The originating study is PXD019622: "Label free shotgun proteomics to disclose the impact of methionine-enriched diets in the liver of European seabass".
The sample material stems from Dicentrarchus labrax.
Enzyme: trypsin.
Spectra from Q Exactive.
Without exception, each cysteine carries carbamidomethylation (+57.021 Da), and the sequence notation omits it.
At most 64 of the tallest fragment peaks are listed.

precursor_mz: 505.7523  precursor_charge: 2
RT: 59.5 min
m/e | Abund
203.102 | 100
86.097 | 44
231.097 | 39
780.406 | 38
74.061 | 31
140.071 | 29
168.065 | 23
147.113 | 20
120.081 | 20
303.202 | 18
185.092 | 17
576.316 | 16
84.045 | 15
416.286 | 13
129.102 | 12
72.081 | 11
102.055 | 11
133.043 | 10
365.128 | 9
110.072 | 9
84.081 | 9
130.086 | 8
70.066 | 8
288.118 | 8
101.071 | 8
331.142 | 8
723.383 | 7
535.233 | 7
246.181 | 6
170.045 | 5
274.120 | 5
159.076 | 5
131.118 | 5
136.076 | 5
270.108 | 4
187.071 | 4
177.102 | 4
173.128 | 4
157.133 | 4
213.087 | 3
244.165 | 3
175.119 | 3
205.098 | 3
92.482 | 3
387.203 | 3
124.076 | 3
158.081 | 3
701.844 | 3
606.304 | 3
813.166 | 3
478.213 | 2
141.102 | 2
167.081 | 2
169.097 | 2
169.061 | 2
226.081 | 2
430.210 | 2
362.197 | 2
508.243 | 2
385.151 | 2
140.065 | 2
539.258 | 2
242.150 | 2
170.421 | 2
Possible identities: {"TEGFCLGVK": 0.99}
Modifications: only the fixed ones
Explained intensity: 74%
Bond coverage: 7 of 8
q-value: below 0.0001
Protein match: Proline dehydrogenase (PRODH2, E6ZH40)
Residues: 297-305
Organism: Dicentrarchus labrax
Observed mass: 1009.490 Da
Fragment assignments:
203.102,a2
86.097,Imm-L/I
231.097,b2
780.406,y7
74.061,a1
147.113,y1
120.081,Imm-F
303.202,y3
576.316,y5
84.045,Imm-E-H2O
416.286,y4
129.102,y1-H2O
72.081,Imm-V
102.055,Imm-E
133.043,Imm-C(cam)
365.128,int GFC
84.081,Imm-K-NH3
130.086,y1-NH3
288.118,b3
331.142,int CLG
723.383,y6
246.181,y2
274.120,int CL
159.076,int EG-CO
270.108,b3-H2O
187.071,int EG
177.102,int GF-CO
213.087,b2-H2O
205.098,int GF
478.213,int GFCL
169.061,int EG-H2O
430.210,int CLGV
362.197,y6²⁺